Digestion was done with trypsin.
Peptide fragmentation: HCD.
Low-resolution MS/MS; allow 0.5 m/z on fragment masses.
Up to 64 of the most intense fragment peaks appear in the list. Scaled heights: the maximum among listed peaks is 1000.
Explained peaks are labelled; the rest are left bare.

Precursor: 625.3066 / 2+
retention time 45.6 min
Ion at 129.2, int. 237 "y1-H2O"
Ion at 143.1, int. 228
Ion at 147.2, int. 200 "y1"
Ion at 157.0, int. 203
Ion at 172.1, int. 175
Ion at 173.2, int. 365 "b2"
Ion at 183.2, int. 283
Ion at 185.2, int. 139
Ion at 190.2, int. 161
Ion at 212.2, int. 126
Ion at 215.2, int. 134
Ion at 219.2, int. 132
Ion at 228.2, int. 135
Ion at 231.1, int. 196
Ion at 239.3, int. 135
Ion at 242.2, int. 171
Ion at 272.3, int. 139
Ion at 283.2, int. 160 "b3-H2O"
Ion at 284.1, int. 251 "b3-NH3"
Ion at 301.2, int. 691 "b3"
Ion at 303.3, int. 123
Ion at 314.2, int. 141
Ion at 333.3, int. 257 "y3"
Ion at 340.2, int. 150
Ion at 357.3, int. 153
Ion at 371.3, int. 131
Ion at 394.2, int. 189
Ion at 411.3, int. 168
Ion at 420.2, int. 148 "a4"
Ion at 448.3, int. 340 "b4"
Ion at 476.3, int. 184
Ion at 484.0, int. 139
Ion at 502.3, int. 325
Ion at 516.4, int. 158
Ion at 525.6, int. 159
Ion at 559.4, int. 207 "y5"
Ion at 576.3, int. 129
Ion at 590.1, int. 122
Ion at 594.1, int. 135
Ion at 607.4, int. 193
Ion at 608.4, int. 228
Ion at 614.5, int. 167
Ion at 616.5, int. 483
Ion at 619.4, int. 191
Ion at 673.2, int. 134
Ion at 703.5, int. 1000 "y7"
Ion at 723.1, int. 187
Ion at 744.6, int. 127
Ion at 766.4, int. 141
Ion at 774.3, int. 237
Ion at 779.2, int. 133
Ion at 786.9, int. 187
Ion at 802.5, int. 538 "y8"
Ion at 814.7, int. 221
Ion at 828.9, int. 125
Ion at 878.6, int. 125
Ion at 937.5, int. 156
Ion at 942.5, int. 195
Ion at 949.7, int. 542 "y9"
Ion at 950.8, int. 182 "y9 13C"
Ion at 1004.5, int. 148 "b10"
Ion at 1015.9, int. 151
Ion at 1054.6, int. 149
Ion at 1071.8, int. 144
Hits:
#1 DGQFVSGPESVK (confident, 99%)
Modified residues: none; Mass error: +0.0 ppm; Bond coverage: 8 of 11; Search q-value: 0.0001; Protein match: Uncharacterized protein (DR_0459, Q9RX56); Measured neutral mass: 1248.599 Da; Residues the ladder does not order: D1-G2, S6-G7, P8-E9